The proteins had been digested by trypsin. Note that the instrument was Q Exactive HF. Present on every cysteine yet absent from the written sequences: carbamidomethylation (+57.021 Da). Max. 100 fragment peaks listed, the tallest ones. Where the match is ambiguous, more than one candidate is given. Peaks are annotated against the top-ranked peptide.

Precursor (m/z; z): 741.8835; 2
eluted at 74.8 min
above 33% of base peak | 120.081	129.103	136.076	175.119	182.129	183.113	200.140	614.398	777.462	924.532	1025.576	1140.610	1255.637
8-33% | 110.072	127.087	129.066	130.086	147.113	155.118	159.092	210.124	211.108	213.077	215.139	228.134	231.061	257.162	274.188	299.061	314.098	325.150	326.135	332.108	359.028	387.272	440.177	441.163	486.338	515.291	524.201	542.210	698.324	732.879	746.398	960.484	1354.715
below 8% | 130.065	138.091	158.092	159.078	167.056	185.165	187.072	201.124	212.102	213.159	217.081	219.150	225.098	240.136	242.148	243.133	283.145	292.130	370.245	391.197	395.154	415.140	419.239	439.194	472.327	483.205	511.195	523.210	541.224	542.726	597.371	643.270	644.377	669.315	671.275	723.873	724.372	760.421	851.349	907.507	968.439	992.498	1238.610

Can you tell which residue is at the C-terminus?
Arginine, symbol R.

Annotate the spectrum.
120.081 [immonium F], 136.076 [immonium Y], 158.092 [y1-17], 175.119 [y1], 185.165 [internal VI-28], 200.140 [a2], 210.124 [b2-18], 211.108 [b2-17], 213.159 [internal VI], 217.081 [internal DT], 228.134 [b2], 231.061 [internal DD], 257.162 [y2-17], 274.188 [y2], 292.130 [internal YQ], 314.098 [internal DDT-18], 325.150 [b3-18], 326.135 [b3-17], 332.108 [internal DDT], 370.245 [y3-17], 387.272 [y3], 391.197 [internal YQV], 440.177 [b4-18], 441.163 [b4-17], 486.338 [y4], 541.224 [b5-18], 542.210 [b5-17], 597.371 [y5-17], 614.398 [y5], 732.879 [parent-18^2], 777.462 [y6], 907.507 [y7-17], 924.532 [y7], 1025.576 [y8], 1140.610 [y9], 1238.610 [y10-17], 1255.637 [y10]

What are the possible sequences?
QVDDTFYQVIVR (prob. 99%)

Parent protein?
Carboxypeptidase (DPMN_057838, A0A9D4C0Z6), residues 438 to 449.

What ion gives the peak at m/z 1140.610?
The peak at m/z 1140.610 comes from y9, that is, the last 9 residues (DTFYQVIVR), charge 1+.

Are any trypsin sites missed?
No site was missed.

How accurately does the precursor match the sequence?
theoretical_mz=741.8830; error=+0.7 ppm.